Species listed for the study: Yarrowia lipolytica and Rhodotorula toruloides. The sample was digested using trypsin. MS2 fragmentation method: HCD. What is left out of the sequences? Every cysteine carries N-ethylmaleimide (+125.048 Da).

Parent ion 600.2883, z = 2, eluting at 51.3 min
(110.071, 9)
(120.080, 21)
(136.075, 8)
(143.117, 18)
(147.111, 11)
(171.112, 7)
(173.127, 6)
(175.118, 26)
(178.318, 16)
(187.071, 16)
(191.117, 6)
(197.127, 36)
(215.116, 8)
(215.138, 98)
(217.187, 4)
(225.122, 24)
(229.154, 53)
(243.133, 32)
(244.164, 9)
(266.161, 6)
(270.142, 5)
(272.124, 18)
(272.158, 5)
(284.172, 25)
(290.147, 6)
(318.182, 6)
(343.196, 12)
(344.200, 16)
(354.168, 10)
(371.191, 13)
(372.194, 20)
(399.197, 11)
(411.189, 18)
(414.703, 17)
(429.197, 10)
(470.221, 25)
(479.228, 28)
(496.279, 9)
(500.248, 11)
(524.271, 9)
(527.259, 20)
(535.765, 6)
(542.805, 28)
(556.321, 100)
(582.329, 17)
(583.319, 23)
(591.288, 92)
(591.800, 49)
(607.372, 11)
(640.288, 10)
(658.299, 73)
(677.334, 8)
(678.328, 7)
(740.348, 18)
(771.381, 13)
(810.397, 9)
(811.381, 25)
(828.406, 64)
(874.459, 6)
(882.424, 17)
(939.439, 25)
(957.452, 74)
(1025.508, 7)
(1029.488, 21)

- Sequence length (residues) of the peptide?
  10 residues.

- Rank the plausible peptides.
  EIEGIMQDHK (0.99)

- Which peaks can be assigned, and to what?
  {"a(2)": 215.138, "prec-18^2+": 591.288, "y(8)": 957.452, "y(5)": 658.299, "y(7)": 828.406, "b(2)": 243.133, "y(8)^2+": 479.228, "y(7)-17": 811.381, "y(2)": 284.172, "y(8)-18": 939.439, "y(8)-18^2+": 470.221, "b(2)-18": 225.122, "y(4)": 527.259, "b(4)-18": 411.189, "GI-28 internal": 143.117, "y(7)^2+": 414.703, "EG internal": 187.071, "y(6)": 771.381, "y(3)": 399.197, "y(1)": 147.111, "b(3)-18": 354.168, "y(5)-18": 640.288, "b(4)": 429.197, "b(5)-18": 524.271, "imm. H": 110.071, "y(7)-18": 810.397, "GI internal": 171.112, "y(9)^2+": 535.765, "y(2)-18": 266.161}